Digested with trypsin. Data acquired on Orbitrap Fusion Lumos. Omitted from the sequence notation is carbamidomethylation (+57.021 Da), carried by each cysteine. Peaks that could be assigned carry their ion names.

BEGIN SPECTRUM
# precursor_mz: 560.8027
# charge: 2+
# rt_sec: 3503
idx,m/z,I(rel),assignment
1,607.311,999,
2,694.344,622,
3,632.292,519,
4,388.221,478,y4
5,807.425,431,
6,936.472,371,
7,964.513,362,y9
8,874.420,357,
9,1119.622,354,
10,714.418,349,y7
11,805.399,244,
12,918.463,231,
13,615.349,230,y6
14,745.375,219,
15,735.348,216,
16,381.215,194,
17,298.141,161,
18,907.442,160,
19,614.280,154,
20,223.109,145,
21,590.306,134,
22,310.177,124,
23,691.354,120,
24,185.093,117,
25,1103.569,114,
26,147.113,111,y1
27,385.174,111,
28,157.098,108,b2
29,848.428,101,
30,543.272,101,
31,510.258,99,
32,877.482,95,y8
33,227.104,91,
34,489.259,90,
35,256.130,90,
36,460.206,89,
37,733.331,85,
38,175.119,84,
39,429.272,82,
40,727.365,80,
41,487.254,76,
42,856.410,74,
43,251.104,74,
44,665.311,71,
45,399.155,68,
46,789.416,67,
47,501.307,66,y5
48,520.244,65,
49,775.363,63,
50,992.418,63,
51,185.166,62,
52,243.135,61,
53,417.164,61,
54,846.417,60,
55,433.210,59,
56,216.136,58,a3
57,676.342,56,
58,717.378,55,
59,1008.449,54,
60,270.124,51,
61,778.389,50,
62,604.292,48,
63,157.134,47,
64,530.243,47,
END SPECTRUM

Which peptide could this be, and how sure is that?
GVSYVNLPSGK
How sure: 99%

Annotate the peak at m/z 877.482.
Peak m/z 877.482 -> y8: the last 8 residues (YVNLPSGK), charge 1+.

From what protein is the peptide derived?
1-Cys peroxiredoxin (g.13299, A0A1B6FZH1, Cuerna arida), residues 202 to 212.

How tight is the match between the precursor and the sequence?
From the calculated m/z, 560.8035, an error of -1.4 ppm follows.

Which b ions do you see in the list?
b2.